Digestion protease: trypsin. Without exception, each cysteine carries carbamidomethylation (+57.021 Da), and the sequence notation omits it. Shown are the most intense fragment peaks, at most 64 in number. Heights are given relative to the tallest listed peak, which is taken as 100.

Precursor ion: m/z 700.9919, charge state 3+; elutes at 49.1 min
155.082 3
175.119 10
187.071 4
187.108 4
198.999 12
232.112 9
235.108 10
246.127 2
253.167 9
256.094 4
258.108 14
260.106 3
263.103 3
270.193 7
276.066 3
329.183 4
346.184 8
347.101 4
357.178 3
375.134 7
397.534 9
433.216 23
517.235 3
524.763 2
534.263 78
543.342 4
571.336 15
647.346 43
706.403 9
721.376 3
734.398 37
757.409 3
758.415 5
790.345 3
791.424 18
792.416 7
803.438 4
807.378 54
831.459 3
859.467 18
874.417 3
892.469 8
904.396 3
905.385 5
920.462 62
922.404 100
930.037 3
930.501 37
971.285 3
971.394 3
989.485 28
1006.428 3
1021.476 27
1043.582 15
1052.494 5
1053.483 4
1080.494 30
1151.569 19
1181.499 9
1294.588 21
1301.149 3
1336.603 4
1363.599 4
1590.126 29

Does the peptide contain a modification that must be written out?
No reportable modification.

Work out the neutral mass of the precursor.
From (m/z − 1.00728) × 3 we get 2099.954 Da.

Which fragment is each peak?
155.08 int(GP) | 175.12 y1+ | 187.07 int(GE) | 232.11 int(CV-CO) | 253.17 b2-NH3+ | 260.11 int(CV) | 270.19 b2+ | 276.07 int(DC) | 346.18 y3+ | 347.10 int(GEC) | 375.13 int(CVD) | 433.22 y4+ | 517.24 y5-NH3+ | 534.26 y5+ | 543.34 a5+ | 571.34 b5+ | 647.35 y6+ | 706.40 a6+ | 734.40 b6+ | 790.35 y7-NH3+ | 791.42 b7+ | 807.38 y7+ | 892.47 a8+ | 904.40 y8-H2O+ | 905.39 y8-NH3+ | 920.46 b8+ | 922.40 y8+ | 1021.48 y9+ | 1052.49 a9+ | 1080.49 b9+ | 1181.50 y10+ | 1294.59 b11+

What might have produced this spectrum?
LRGPFYGECVDCLTSGNR
Assignment confidence: 99%
Runners-up: n/a

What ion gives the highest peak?
m/z 922.404 is due to y8+, that is, the last 8 residues (DCLTSGNR), charge 1+.

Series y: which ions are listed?
y1, y3, y4, y5, y6, y7, y8, y9 and y10.

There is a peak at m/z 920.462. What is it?
mz=920.462; ion=b8+; description=the first 8 residues (LRGPFYGE), charge 1+